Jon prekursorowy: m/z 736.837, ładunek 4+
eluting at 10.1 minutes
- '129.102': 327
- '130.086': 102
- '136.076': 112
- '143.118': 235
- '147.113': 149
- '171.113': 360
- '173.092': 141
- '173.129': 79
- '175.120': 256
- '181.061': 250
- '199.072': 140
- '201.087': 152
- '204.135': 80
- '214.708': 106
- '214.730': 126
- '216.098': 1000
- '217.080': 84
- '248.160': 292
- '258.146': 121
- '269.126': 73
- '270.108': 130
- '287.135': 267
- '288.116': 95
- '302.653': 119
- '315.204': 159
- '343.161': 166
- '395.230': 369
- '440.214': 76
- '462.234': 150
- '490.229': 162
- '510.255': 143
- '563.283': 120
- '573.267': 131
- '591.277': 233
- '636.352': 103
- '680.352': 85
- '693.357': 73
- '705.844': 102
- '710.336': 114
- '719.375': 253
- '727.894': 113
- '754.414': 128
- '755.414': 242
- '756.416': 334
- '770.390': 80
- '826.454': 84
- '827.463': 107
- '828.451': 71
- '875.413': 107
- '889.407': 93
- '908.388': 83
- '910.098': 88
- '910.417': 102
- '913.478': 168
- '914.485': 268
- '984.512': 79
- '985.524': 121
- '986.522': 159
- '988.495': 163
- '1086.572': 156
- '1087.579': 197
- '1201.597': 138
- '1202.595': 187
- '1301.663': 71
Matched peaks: 136.076 immonium Y, 175.120 y(1), 199.072 b(2)-NH3, 216.098 b(2), 269.126 b(3)-H2O, 270.108 b(3)-NH3, 287.135 b(3), 462.234 int YLNA, 510.255 b(14)+++, 710.336 y(18)+++, 910.417 y(24)+++
Proposed sequence: SQAETGEIKGHYLNATAGTC[Carbamidomethyl]EEM[Dioxidation]MKR - 20% or SQAETGEIKGHYLNATAGTC[Carbamidomethyl]EEMM[Dioxidation]KR - 15%
The doubt is over which residue is modified.

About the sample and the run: Material from Brachypodium distachyon was analysed. The study looks for proteins that interact with the Brachypodium distachyon Regulator of Stress and Flowering protein (BdRFS) in healthy leaf tissue. An N-terminally His-SUMO-tagged BdRFS, truncated by its first 45 residues to make it soluble, was used as bait for co-immunoprecipitation, and the eluted proteins were identified by LC-MS/MS. Sample details: material: leaf; health: healthy; extract: co-immunoprecipitation eluate, in-gel trypsin digest. The digesting enzyme was trypsin. Instrument: Q Exactive HF (fragmentation by HCD).